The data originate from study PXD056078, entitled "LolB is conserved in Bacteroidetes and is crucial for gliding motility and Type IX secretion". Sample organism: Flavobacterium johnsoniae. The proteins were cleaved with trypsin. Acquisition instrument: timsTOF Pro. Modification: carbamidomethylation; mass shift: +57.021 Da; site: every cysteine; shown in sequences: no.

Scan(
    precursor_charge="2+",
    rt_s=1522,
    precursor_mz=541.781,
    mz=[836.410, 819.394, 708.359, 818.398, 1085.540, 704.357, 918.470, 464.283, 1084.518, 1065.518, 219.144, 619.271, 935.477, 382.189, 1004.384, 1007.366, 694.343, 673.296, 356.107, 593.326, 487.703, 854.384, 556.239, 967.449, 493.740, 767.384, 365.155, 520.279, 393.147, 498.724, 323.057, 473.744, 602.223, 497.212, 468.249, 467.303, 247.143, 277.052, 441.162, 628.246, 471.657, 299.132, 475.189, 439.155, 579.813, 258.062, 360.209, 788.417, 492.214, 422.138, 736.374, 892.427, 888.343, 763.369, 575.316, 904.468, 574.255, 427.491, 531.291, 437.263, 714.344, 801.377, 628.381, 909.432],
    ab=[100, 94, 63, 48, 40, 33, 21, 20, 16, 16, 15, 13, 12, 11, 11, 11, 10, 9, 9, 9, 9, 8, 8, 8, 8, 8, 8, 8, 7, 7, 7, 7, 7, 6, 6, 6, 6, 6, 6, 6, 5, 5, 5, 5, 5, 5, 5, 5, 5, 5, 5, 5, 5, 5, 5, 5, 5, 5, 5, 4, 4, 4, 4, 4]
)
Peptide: FVQN(+0.98)EFVAK (confidence 0.98)
Mods: deamidation on N4
Molecular formula: C51H75N11O15
Bonds covered: 5 of 8
From protein: Large ribosomal subunit protein bL19 (rplS, A5FHV5)
Location: 7-15
Species: Flavobacterium johnsoniae
Precursor neutral mass: 1081.547 Da
Residues whose order the peaks leave open: F6-K9
Fragment ions:
y4: 464.283
y5: 593.326
y6: 708.359
y7: 836.410
y8: 935.477
y8²⁺: 468.249
b2: 247.143
b5: 619.271
y5-H2O: 575.316
y7-H2O: 818.398
y7-NH3: 819.394
a2: 219.144